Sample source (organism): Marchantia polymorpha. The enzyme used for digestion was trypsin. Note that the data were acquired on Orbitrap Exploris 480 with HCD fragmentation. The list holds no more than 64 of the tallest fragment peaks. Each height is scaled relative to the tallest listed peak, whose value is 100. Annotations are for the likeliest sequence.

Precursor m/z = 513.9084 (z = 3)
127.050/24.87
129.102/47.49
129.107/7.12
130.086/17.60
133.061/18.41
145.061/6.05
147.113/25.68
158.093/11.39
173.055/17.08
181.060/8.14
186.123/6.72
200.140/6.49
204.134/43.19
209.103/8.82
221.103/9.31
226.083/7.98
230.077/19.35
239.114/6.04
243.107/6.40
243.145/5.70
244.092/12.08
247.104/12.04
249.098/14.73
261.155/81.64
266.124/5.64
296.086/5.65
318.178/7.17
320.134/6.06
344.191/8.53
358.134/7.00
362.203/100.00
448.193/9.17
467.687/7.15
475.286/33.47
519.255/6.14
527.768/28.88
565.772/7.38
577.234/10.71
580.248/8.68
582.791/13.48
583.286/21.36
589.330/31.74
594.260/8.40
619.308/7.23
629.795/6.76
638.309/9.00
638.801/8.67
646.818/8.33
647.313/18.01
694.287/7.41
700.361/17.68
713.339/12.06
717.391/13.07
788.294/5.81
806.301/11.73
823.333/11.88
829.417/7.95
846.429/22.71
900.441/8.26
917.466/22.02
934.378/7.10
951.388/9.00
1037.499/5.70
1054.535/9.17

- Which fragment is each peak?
  147.11 y1 +K; 204.13 y2 +G; 261.16 y3 +G; 362.20 y4 +T; 475.29 y5 +L; 589.33 y6 +N; 717.39 y7 +Q; 846.43 y8 +Q[+0.9840]; 917.47 y9 +A; 1054.54 y10 +H; 527.77 y10(2+); 713.34 y13(2+) +DQQ; 230.08 b3 +GGD; 358.13 b4 +Q; 694.29 b7 +QHA; 823.33 b8 +Q[+0.9840]; 951.39 b9 +Q; 129.10 y1-H2O; 130.09 y1-NH3; 186.12 y2-H2O; 243.15 y3-H2O; 344.19 y4-H2O; 700.36 y7-NH3; 900.44 y9-NH3; 1037.50 y10-NH3; 519.26 y10-NH3(2+); 582.79 y11-H2O(2+); 583.29 y11-NH3(2+); 646.82 y12-H2O(2+); 647.31 y12-NH3(2+); 806.30 b8-NH3; 467.69 b9-NH3(2+); 145.06 internal-GD-CO; 173.06 internal-GD; 209.10 internal-HA; 243.11 internal-QN; 244.09 internal-DQ; 266.12 internal-QH

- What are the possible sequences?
  - GGDQQHAQ[+0.9840]QNLTGGK (0.99)

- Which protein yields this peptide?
  Kinesin motor domain-containing protein (AXG93_3242s1210, A0A176WHD9), residues 835 to 849 (shared; other genes: 1).

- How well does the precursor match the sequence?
  The m/z should be 513.9097 in theory, so the error is -2.6 ppm.

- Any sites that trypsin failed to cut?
  Missed sites: 0.